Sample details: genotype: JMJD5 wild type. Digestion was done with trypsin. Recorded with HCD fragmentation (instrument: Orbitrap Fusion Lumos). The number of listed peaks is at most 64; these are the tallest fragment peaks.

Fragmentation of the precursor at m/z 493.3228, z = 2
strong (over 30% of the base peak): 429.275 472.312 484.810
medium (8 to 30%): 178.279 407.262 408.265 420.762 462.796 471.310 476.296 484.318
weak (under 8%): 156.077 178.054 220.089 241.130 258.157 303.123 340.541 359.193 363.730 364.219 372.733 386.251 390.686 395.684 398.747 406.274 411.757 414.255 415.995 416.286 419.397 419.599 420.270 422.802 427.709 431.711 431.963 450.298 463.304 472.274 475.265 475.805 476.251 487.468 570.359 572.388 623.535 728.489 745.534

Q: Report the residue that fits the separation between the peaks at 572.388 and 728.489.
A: Between the peaks lies a gap of 156.101, matching arginine (R), for which the residue mass is 156.101.

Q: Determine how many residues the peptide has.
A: Its length is 8 residues.

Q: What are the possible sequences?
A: TRRRVGLK
Match confidence: 0.95

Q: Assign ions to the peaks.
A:
* 484.810 = precursor-NH3²⁺
* 484.318 = precursor-H2O²⁺
* 728.489 = y6
* 420.270 = b7²⁺
* 572.388 = y5
* 241.130 = b2-NH3
* 416.286 = y4
* 258.157 = b2
* 411.757 = b7-NH3²⁺
* 570.359 = b4
* 363.730 = b6²⁺
* 414.255 = b3

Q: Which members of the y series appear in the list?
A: y4, y5 and y6.

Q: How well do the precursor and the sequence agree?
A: Calculated m/z: 493.3225; error: +0.6 ppm.

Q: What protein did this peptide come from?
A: ATP synthase F(1) complex subunit alpha, mitochondrial (ATP5F1A, P25705, Homo sapiens), residues 168 to 175; the same sequence is also encoded elsewhere (other genes: 1).